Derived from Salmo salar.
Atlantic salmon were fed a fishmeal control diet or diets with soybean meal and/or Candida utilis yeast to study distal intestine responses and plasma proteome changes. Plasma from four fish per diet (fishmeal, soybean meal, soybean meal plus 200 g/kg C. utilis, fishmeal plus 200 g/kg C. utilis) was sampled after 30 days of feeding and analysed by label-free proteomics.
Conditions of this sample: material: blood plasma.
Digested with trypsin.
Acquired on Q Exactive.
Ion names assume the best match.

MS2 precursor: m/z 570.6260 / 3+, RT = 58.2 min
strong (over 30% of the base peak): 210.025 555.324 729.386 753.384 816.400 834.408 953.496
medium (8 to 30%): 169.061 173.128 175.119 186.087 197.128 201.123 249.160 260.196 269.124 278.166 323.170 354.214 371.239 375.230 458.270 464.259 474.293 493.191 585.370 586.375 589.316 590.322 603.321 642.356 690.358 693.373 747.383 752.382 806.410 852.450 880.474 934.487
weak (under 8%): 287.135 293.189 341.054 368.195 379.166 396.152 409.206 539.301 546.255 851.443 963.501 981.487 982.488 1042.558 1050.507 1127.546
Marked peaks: y1 = 175.119, y3 = 371.239, y4 = 458.270, y5 = 555.324, y5++ = 278.166, y6 = 642.356, y7 = 729.386, y9 = 963.501, b5 = 603.321, b6 = 690.358, b7 = 747.383, b8 = 834.408, b9 = 981.487, y3-NH3 = 354.214, b8-H2O = 816.400, b10-H2O = 1050.507, a8 = 806.410, int. PV = 197.128
Peptide call: FRDIASGSFSSPSPVR (very high)
Mods: none
Chemical formula: C75H116N22O24
Matched intensity: 45%
Bonds covered: 10 of 15
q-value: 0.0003
Order not fixed by the main ion series: F1-A5, P14-V15
Probably mixed in: GQTVYDVDLK, charge 2, m/z 569.29; its peaks: b2 = 186.087, y2 = 260.196, b3 = 287.135, y4 = 474.293, y5 = 589.316, y6 = 752.382